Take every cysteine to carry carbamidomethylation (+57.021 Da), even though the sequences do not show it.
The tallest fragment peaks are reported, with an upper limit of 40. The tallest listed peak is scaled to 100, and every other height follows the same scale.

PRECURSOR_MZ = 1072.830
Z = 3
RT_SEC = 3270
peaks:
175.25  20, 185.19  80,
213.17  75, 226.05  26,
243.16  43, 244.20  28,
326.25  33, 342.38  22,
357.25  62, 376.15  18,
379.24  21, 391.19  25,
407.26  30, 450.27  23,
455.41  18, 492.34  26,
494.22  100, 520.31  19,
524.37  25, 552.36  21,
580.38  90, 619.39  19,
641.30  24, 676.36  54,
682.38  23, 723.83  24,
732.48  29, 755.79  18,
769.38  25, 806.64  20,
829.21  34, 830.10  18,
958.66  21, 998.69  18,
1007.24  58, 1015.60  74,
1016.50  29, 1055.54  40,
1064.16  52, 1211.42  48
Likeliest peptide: LVIENYPQGESEM[+15.9949]VTM[+15.9949]PNHPNKPEMGSR
Confidence in the match: 0.90
Formula: C135H214N38O47S3
Assigned peaks:
- y1, 175.25
- a2, 185.19
- b2, 213.17
- b3, 326.25
- y4, 450.27
- b4, 455.41
- b5-NH3, 552.36
- y6, 676.36
- y12²⁺, 682.38
- b6, 732.48
- y13²⁺, 755.79
- y14²⁺, 806.64
- y22³⁺, 829.21
- y9, 1015.60
- y9+i, 1016.50

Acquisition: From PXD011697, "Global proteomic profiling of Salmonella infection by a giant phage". The biological material was derived from Salmonella phage SPN3US. Sample conditions: material: cells; medium: M9CA medium with glucose. Digested with trypsin. What were the spectra measured on? Orbitrap Fusion Lumos. Fragment masses are of low resolution, good to about 0.5 m/z.